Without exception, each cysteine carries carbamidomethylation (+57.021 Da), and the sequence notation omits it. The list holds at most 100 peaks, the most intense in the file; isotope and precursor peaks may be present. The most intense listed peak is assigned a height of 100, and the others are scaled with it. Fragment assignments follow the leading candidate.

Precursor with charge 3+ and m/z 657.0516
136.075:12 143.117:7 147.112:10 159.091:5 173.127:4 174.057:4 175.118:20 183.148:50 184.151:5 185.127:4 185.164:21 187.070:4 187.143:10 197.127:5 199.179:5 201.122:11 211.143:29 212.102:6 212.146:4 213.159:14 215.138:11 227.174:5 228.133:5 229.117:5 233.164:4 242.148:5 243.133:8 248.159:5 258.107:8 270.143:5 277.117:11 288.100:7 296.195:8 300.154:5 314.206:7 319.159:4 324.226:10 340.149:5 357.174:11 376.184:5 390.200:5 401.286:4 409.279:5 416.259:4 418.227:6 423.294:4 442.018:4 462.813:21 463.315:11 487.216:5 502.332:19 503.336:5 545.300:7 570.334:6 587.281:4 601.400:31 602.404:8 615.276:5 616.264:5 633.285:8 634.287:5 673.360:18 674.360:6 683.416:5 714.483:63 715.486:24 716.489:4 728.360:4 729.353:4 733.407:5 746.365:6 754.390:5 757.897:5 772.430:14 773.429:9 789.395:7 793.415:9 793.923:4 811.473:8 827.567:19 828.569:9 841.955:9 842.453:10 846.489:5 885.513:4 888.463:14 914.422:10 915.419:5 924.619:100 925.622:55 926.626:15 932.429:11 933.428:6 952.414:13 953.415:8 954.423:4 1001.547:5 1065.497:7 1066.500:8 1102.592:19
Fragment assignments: 924.619 y8, 714.483 y6, 925.622 y8 isotope, 601.400 y5, 715.486 y6 isotope, 462.813 y8++, 175.118 y1, 502.332 y4, 827.567 y7, 926.626 y8 2nd isotope, 463.315 y8++ isotope, 357.174 b3, 932.429 b8, 324.226 internal IPI, 914.422 b8-H2O, 828.569 y7 isotope, 296.195 internal LVT-H2O, 633.285 b5, 602.404 y5 isotope, 258.107 b2, 314.206 internal LVT, 933.428 b8 isotope, 746.365 b6, 616.264 b5-NH3, 340.149 b3-NH3, 915.419 b8-H2O isotope, 300.154 internal LEG, 503.336 y4 isotope, 487.216 b4-NH3, 634.287 b5 isotope, 376.184 internal EVF, 615.276 b5-H2O, 390.200 internal FEL, 728.360 b6-H2O, 716.489 y6 2nd isotope, 423.294 internal PILV, 401.286 y3
Interpretation: QEVFELEGIPILVTLLR - 99%
Formula: C92H153N21O26
Theoretical neutral mass: 1968.1296 Da
Precursor mass error: +1.7 ppm
Cleavages seen: 12 of 16
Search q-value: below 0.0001
Taxon: Sparus aurata
Neutral mass: 1968.133 Da
Order not shown by the fragments: Q1-E2, F4-E5, E7-G8

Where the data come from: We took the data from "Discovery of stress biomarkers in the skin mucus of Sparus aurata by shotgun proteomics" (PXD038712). The specimen is from Sparus aurata. Protein cleavage by trypsin. The data come from Q Exactive.